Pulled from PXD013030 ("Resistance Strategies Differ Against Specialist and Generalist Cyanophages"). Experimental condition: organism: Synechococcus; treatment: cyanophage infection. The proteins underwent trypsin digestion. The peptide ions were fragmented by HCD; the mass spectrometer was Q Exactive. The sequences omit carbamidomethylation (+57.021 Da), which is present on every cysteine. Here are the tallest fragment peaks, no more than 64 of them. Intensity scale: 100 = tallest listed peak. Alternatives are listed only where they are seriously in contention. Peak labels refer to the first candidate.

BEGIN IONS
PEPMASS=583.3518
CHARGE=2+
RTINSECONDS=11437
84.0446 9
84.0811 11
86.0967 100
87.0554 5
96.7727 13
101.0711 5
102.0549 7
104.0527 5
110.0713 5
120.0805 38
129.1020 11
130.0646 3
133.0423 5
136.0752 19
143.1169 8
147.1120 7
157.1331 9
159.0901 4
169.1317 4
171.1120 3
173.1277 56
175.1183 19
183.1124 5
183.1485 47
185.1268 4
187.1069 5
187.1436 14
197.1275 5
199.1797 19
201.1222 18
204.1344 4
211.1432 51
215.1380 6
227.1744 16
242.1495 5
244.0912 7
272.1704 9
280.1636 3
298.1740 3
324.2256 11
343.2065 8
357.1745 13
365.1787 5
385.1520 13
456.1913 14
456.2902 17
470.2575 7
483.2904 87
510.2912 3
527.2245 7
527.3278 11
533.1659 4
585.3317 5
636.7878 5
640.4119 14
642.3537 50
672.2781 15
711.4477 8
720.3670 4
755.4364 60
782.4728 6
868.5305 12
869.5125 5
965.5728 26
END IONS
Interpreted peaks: [(175.1183, "y1 +R"), (272.1704, "y2 +P"), (343.2065, "y3 +A"), (456.2902, "y4 +I"), (585.3317, "y5 +E"), (642.3537, "y6 +G"), (755.4364, "y7 +L"), (965.5728, "y9 +PL"), (483.2904, "y9++"), (201.1222, "b2 +SI"), (298.1740, "b3 +P"), (183.1124, "b2-H2O"), (280.1636, "b3-H2O"), (173.1277, "a2"), (143.1169, "int. LG-CO"), (157.1331, "int. IA-CO"), (171.1120, "int. LG"), (183.1485, "int. IP-CO"), (185.1268, "int. IA"), (199.1797, "int. LL-CO"), (211.1432, "int. IP"), (227.1744, "int. LL"), (324.2256, "int. IPL"), (510.2912, "int. PLLGE"), (84.0446, "imm E-H2O"), (86.0967, "imm L/I"), (102.0549, "imm E")]
Interpretation: SIPLLGEIAPR
Confidence: high
Other contenders: none close
Modified residues: none
Formula: C53H92N14O15
Monoisotopic mass: 1164.6867 Da
Precursor error: +2.0 ppm
Intensity explained: 67%
Cleavages seen: 9 of 10
Order not shown by the fragments: S1-I2